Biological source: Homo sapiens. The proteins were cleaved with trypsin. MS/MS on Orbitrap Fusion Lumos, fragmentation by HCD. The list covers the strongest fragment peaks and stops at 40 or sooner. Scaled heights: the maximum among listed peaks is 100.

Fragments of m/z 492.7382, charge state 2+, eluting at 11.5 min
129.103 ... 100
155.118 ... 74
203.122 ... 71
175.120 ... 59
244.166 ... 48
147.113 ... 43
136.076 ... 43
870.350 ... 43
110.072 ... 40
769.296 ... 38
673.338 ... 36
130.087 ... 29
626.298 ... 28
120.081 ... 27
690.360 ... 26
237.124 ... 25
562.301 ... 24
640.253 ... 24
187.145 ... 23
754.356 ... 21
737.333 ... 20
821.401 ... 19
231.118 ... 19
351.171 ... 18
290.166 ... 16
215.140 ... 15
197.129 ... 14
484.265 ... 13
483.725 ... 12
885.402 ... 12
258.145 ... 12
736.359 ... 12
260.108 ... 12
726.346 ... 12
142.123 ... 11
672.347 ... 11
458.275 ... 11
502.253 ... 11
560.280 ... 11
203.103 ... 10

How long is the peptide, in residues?
8 residues.

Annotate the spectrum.
147.113: y1 +K | 351.171: y3 +GM[Oxidation] | 626.298: y5 +FQ | 754.356: y6 +Q | 885.402: y7 +M | 231.118: b2 +VM | 129.103: y1-H2O | 130.087: y1-NH3 | 562.301: y5-CH4SO | 690.360: y6-CH4SO | 737.333: y6-NH3 | 821.401: y7-CH4SO | 203.122: a2 | 120.081: imm F

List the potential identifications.
1. VMQFQGM[Oxidation]K | very strong, 99%

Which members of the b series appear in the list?
b2.

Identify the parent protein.
Legumain (LGMN, Q99538), residues 280 to 287.